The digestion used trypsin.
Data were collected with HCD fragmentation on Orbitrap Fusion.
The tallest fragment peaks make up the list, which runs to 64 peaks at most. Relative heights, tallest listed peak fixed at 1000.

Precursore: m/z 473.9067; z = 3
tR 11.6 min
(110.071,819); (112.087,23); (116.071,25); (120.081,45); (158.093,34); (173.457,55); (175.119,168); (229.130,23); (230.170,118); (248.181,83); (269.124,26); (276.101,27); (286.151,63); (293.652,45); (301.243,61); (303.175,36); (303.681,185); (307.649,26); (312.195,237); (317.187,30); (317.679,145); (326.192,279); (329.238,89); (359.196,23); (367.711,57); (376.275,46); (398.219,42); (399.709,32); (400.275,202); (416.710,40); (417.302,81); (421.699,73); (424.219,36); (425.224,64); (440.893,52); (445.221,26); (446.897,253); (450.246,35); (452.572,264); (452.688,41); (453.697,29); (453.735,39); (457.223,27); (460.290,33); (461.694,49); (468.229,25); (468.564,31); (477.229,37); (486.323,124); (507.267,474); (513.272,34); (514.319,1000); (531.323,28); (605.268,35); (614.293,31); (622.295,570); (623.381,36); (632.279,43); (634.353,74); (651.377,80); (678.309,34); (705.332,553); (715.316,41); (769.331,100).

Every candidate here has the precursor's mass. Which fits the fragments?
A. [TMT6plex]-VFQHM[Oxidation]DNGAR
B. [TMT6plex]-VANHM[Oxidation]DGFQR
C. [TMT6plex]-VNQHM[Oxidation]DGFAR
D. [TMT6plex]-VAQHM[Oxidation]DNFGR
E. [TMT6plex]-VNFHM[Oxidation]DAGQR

Best fit: B

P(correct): 0.99
Marked peaks: b3 (514.319), imm. H (110.071), y5 (622.295), y6-CH4SO (705.332), y4 (507.267), b4(2+) (326.192), p-CH4SO(3+) (452.572), b2 (400.275), y1 (175.119), b4-NH3(2+) (317.679), a3 (486.323), whole tag (230.170), y6 (769.331), b1 (329.238), b4 (651.377), b4-NH3 (634.353), y7-CH4SO(2+) (421.699), y2-NH3 (286.151), a1 (301.243), imm. F (120.081), y2 (303.175), a4 (623.381), y3 (450.246), y5-NH3 (605.268), y1-NH3 (158.093), b5(2+) (399.709), p-NH3(3+) iso1 (468.564), b9-H2O(2+) (614.293), b4-H2O(2+) (317.187), y7(2+) (453.697), b6(2+) (457.223), p-NH3(3+) (468.229), imm. R-NH3 (112.087)